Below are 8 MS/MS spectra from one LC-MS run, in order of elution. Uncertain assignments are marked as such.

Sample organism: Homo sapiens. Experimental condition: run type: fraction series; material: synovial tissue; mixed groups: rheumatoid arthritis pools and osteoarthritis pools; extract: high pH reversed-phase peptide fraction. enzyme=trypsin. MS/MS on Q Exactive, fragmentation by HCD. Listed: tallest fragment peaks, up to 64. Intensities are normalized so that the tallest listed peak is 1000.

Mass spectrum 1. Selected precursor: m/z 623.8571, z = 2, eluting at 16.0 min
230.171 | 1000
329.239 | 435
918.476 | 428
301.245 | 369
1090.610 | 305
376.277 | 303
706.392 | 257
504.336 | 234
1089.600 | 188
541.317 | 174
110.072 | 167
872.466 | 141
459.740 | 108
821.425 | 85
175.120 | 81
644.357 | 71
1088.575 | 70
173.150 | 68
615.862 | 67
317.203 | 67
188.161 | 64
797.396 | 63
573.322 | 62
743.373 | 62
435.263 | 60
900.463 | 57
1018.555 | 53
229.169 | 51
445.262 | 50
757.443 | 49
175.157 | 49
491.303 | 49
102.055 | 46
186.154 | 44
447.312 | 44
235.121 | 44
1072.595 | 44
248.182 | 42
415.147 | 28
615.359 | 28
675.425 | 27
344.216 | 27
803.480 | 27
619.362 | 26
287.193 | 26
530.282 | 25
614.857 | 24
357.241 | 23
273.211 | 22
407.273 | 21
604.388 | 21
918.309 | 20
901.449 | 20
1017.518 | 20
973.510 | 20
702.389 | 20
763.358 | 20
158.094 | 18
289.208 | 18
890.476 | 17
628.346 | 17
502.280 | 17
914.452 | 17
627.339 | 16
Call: (+229.16)-VPN(+0.98)SDQK(+229.16) 99%
Cleavages seen: 6 of 6 | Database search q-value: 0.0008 | Protein: Cartilage oligomeric matrix protein (COMP, P49747) | Protein positions: 390-396 | Observed mass: 1245.700 Da | Residues the ladder does not order: none
Identified fragments:
230.171,tag ion
329.239,b1
918.476,y6
301.245,a1
376.277,y1
706.392,y4
504.336,y2
541.317,b3
459.740,y6++
821.425,y5
743.373,b5
900.463,y6-H2O
415.147,int PN(+0.98)SD
615.359,p-H2O++ isotope
619.362,y3
614.857,p-H2O++
901.449,y6-NH3
628.346,b4

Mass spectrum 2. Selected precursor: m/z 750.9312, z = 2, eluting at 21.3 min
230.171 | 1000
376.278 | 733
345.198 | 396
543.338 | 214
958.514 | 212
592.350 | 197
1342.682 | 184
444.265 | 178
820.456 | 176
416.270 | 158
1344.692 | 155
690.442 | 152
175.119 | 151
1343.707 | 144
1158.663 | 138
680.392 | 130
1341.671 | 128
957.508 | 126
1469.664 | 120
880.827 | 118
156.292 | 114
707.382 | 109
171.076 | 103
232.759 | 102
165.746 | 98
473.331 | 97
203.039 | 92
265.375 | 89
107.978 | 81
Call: (+229.16)-DVVHLDSEK(+229.16) with an M+1 precursor 99%
Cleavages seen: 7 of 8 | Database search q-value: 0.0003 | Protein: Protein disulfide-isomerase A5 (PDIA5, Q14554) | Protein positions: 152-160 | Observed mass: 1499.848 Da (M+1 peak) | Residues the ladder does not order: S7-E8
Identified fragments:
230.171,tag ion
376.278,y1
345.198,b1
543.338,b3
958.514,y6 isotope
592.350,y3
444.265,b2
820.456,y5
416.270,a2
680.392,b4
957.508,y6
707.382,y4

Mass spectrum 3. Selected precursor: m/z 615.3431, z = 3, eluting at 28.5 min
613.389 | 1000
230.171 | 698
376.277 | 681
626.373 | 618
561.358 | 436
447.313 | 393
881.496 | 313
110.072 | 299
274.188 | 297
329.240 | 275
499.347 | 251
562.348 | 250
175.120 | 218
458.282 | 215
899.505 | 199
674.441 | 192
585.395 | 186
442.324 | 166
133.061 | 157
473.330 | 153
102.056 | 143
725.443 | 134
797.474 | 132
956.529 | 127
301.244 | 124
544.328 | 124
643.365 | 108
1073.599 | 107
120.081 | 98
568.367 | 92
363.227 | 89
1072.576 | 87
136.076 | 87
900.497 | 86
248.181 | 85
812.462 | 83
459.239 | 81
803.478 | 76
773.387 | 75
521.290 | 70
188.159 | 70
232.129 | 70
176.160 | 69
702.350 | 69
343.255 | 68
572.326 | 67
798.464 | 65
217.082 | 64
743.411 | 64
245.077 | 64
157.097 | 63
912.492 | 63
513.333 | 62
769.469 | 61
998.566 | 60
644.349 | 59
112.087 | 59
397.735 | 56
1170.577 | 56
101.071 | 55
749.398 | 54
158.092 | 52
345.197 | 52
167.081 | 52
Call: (+229.16)-VLGNPSN(+0.98)EELNAK(+229.16) 95%
Cleavages seen: 10 of 12 | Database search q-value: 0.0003 | Protein: Myosin light chain 1/3, skeletal muscle isoform (MYL1, P05976) | Protein positions: 94-106 | Observed mass: 1843.007 Da | Residues the ladder does not order: P5-S6, N7-E8
Identified fragments:
613.389,b4
230.171,tag ion
376.277,y1
561.358,y3
447.313,y2
329.240,b1
499.347,b3
674.441,y4
585.395,a4
442.324,b2
102.056,imm. E
797.474,b6
301.244,a1
544.328,y3-NH3
803.478,y5
1170.577,b9
749.398,y12-H2O++

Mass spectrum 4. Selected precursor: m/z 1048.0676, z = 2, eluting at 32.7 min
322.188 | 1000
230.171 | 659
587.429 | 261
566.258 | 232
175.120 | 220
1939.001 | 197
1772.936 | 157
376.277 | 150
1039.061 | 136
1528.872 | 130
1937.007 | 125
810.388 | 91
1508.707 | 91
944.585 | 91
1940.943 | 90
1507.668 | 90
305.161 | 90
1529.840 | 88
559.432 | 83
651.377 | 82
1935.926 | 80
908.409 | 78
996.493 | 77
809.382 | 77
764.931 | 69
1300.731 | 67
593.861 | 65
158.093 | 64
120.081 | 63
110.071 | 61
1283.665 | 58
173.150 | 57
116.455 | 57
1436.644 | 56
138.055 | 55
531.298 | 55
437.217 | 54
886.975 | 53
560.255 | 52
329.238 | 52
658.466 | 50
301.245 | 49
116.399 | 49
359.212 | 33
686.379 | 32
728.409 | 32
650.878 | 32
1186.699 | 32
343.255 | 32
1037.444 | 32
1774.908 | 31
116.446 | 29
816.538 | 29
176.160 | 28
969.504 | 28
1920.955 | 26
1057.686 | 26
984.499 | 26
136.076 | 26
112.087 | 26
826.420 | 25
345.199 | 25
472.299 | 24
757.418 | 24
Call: (+229.16)-K(+229.16)AGTQIENIDEDFR with an M+1 precursor 99%
Cleavages seen: 11 of 13 | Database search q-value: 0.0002 | Protein: Alpha-actinin-4 (ACTN4, O43707) | Protein positions: 66-79 | Observed mass: 2094.121 Da (M+1 peak) | Residues the ladder does not order: G3-T4, I9-D10
Identified fragments:
322.188,y2
230.171,tag ion
587.429,b1
566.258,y4
175.120,y1
1772.936,b12
1039.061,p-NH3++
1528.872,b10
944.585,b5
305.161,y2-NH3
559.432,a1
651.377,b8++ isotope
908.409,y7
764.931,b10++
593.861,b7++
158.093,y1-NH3
120.081,imm. F
1436.644,y12
437.217,y3
886.975,b12++
658.466,b2
650.878,b8++
1186.699,b7
1037.444,y8
816.538,b4
1057.686,b6
112.087,imm. R-NH3

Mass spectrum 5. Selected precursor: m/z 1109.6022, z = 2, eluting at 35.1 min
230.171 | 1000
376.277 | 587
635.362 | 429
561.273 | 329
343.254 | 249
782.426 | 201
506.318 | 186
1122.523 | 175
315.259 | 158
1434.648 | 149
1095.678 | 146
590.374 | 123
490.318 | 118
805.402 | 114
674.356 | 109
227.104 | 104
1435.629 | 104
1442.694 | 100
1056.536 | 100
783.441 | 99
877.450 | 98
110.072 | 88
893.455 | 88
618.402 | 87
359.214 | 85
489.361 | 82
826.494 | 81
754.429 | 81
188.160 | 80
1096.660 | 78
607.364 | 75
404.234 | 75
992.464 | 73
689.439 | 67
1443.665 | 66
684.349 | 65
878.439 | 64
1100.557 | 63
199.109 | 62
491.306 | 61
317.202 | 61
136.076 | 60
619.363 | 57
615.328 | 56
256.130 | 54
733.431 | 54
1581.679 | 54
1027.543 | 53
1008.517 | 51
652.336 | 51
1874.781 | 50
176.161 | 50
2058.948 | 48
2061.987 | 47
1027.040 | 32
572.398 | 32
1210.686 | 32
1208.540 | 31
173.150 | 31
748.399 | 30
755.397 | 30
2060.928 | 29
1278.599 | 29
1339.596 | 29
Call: (+229.16)-ESDIMTTN(+0.98)GVIHVVDK(+229.16) with an M+1 precursor 90%
Cleavages seen: 12 of 15 | Protein: Periostin (POSTN, Q15063) | Protein positions: 611-626 | Observed mass: 2217.190 Da (M+1 peak) | Residues the ladder does not order: S2-D3, G9-V10
Identified fragments:
230.171,tag ion
376.277,y1
561.273,b3
1122.523,b8
1095.678,y8
590.374,y3
805.402,b5
674.356,b4
110.072,imm. H
359.214,b1
826.494,y5
689.439,y4
491.306,y2
1210.686,y9
1278.599,b10

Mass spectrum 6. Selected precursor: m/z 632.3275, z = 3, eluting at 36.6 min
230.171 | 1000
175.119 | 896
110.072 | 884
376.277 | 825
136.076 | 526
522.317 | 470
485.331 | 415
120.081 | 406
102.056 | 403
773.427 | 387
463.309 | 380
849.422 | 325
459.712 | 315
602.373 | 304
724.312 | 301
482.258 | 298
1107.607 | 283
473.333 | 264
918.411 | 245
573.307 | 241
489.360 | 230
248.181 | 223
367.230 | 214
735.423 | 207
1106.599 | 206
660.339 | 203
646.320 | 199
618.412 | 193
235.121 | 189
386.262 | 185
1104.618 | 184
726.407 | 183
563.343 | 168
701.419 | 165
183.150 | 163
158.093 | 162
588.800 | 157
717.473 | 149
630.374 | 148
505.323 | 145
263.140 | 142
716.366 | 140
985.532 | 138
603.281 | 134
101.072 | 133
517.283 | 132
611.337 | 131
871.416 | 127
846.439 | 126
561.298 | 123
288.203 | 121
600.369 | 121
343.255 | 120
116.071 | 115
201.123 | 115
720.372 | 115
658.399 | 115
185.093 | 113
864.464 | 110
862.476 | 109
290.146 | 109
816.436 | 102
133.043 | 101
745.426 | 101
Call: (+229.16)-HDFSSDLENVPHLR 99%
Cleavages seen: 9 of 13 | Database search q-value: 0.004 | Protein: Prolargin (PRELP, P51888) | Protein positions: 340-353 | Observed mass: 1893.961 Da | Residues the ladder does not order: F3-S4, S5-D6, N9-V10, P11-H12
Identified fragments:
230.171,tag ion
175.119,y1
110.072,imm. H
522.317,y4
120.081,imm. F
102.056,imm. E
459.712,b6++
482.258,b2
918.411,b6
367.230,b1
735.423,y6
158.093,y1-NH3
716.366,b4
288.203,y2
864.464,y7

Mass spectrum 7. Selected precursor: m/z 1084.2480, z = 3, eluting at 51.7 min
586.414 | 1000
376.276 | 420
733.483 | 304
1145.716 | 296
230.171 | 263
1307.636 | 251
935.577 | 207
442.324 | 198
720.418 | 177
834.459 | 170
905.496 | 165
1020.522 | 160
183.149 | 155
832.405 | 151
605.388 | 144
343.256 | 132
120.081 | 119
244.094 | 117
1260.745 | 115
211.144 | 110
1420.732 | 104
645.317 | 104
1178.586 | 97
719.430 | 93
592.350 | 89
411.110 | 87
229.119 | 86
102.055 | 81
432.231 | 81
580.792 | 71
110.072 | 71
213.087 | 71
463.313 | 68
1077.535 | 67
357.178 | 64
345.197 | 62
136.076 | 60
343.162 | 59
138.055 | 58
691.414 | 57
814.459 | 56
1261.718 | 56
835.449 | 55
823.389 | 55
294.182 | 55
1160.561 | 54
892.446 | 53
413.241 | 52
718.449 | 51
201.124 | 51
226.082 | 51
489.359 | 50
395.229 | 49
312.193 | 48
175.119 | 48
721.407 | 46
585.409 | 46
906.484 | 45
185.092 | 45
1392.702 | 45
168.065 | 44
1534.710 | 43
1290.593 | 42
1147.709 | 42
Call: (+229.16)-IVYN(+0.98)NADGTEINEVEVDPITTFPLK(+229.16) 60%; else (+229.16)-IVYNN(+0.98)ADGTEINEVEVDPITTFPLK(+229.16) 40%
The peaks do not settle the modification site.
Protein: Collagen alpha-1(XIV) chain (COL14A1, Q05707) | Protein positions: 567-591 | Observed mass: 3249.722 Da
Identified fragments for the first candidate:
586.414,y3
376.276,y1
733.483,y4
1145.716,y8
230.171,tag ion
1307.636,b10
935.577,y6
442.324,b2
720.418,b4
834.459,b5
905.496,b6
1020.522,b7
183.149,int PI-CO
605.388,b3
343.256,b1
120.081,imm. F
244.094,int NE
1260.745,y9
211.144,int PI
1420.732,b11
1178.586,b9
229.119,int EV
102.055,imm. E
213.087,int DP
1077.535,b8
357.178,int EIN
136.076,imm. Y
343.162,int NEV
294.182,int PIT-H2O
413.241,int PITT
201.124,int EV-CO
226.082,int NE-H2O
489.359,y2
312.193,int PIT
185.092,int DP-CO

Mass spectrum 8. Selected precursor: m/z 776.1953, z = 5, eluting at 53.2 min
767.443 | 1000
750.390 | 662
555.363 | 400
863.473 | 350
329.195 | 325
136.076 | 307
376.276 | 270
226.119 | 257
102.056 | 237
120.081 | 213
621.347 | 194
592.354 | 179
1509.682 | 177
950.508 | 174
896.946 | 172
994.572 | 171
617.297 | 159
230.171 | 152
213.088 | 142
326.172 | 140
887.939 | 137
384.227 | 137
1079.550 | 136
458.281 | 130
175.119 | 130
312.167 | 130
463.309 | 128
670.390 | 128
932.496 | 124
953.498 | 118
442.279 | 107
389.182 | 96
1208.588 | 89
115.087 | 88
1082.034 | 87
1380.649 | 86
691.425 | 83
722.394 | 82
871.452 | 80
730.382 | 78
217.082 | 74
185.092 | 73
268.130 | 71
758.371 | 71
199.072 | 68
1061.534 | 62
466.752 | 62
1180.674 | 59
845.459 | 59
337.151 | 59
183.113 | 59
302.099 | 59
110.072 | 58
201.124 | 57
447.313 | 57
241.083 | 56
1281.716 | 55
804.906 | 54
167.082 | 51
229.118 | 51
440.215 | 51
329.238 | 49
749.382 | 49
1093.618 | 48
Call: (+229.16)-VEYELSEEGDEPQYLDLPSTATSVNIPDLLPGR with an M+1 precursor 98%
Cleavages seen: 19 of 32 | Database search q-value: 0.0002 | Protein: Fibronectin (FN1, P02751) | Protein positions: 752-784 | Observed mass: 3875.940 Da (M+1 peak) | Residues the ladder does not order: G9-D10, P12-A21, S23-V24, N25-I26, P31-G32
Identified fragments:
767.443,y7
750.390,b4
555.363,y5
863.473,b5
329.195,y3
136.076,imm. Y
226.119,int PQ
102.056,imm. E
621.347,b3
1509.682,b11
950.508,b6
994.572,y9
617.297,int PQYLD
230.171,tag ion
213.088,int PD
326.172,int DLP
384.227,y7++
1079.550,b7
458.281,b2
175.119,y1
312.167,y3-NH3
670.390,y6
932.496,b6-H2O
442.279,y4
389.182,int PQY
1208.588,b8
1380.649,b10
722.394,a4
730.382,int PQYLDL
217.082,int SE
185.092,int PS
199.072,int SE-H2O
1061.534,b7-H2O
1180.674,y11
845.459,b5-H2O
183.113,int LS-H2O
302.099,int EGD
201.124,int LS
1281.716,y12
167.082,int PS-H2O
229.118,int LD
440.215,int NIPD
329.238,b1